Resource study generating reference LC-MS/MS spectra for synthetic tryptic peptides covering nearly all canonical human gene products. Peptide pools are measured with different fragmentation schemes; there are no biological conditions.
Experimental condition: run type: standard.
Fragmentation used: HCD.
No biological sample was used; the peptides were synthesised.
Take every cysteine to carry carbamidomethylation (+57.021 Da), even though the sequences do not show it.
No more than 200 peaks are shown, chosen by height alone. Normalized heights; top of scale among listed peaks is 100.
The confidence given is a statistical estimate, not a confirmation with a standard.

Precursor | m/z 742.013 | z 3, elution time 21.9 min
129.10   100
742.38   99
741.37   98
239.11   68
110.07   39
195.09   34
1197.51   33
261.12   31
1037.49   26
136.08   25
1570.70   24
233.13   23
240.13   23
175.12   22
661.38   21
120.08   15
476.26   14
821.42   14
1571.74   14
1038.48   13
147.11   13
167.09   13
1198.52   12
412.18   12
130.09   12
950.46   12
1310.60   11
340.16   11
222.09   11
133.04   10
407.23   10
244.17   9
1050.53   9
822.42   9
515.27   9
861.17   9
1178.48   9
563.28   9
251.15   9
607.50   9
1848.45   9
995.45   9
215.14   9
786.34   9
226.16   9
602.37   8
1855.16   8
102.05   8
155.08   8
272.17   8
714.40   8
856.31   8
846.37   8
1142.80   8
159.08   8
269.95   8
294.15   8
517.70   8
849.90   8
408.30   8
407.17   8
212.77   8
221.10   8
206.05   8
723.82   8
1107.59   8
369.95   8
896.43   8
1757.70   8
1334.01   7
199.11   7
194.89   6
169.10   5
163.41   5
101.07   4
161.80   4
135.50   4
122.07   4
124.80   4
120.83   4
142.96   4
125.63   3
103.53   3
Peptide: THTGEKPYICSECGKGFPR
Estimated probability: 99%
PTMs: only the fixed ones; Chemical formula: C95H146N28O30S2; Theoretical neutral mass: 2223.0201 Da; Matched intensity: 33%; Bonds covered: 13 of 18; Observed mass: 2223.017 Da; Order not fixed by the main ion series: T1-H2, G4-E5, P7-Y8, G14-K15, G16-F17
Matched peaks:
- y1, 175.12
- y2, 272.17
- y4, 476.26
- y6, 661.38
- y7, 821.42
- y8, 950.46
- y9, 1037.49
- y10, 1197.51
- y11, 1310.60
- y13, 1570.70
- y14^2, 849.90
- b2, 239.11
- b3, 340.16
- b2-H2O, 221.10
- b8-H2O, 896.43
- imm(E), 102.05
- imm(H), 110.07
- imm(F), 120.08
- imm(C(cam)), 133.04
- imm(Y), 136.08
- y7 13C, 822.42
- y10 13C, 1198.52